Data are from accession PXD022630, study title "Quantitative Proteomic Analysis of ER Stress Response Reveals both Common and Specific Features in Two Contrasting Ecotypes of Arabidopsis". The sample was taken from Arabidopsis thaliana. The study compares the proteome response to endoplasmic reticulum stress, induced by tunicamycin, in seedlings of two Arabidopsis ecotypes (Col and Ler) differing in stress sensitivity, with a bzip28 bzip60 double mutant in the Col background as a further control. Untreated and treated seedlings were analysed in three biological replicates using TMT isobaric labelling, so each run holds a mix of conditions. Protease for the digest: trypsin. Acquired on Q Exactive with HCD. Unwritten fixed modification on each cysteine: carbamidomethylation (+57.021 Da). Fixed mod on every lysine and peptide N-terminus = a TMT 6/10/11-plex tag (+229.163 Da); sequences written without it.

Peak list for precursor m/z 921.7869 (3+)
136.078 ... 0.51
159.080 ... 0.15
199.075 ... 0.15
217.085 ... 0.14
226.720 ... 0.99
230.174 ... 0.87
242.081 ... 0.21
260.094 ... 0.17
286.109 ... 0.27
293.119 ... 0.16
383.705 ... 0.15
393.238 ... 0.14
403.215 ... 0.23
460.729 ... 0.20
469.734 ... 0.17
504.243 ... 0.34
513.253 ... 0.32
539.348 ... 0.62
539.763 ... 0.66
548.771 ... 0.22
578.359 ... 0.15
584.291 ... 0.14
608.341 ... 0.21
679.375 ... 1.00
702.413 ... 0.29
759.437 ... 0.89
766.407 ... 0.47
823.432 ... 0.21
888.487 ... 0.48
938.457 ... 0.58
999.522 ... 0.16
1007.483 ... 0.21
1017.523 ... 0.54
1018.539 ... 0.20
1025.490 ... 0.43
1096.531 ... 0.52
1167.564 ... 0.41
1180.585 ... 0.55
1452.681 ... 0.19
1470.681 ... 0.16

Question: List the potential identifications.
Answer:
1. YTGGASGDSAASESLYEEGYKY [almost certain, 99%]

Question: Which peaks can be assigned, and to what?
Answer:
Y immonium	136.078
internal-TG	159.080
internal-SE-H2O	199.075
internal-SE	217.085
cleaved tag	230.174
internal-SGD-H2O	242.081
internal-SGD	260.094
internal-YE	293.119
b1+	393.238
y2+	539.348
internal-GYK	578.359
b4+	608.341
b5+	679.375
y3+	702.413
y4+	759.437
b6+	766.407
b7+	823.432
y5+	888.487
b8+	938.457
y6-H2O+	999.522
b9-H2O+	1007.483
y6+	1017.523
y6+ M+1	1018.539
b9+	1025.490
b10+	1096.531
b11+	1167.564
y7+	1180.585
b14-H2O+	1452.681
b14+	1470.681

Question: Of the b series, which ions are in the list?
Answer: b1, b4, b5, b6, b7, b8, b9, b10, b11 and b14.

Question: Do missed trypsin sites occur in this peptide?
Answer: Number missed: 1, directly after K21.

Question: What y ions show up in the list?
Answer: y2, y3, y4, y5, y6 and y7.

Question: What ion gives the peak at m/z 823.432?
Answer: m/z 823.432 is due to b7+, that is, the first 7 residues (YTGGASG), charge 1+.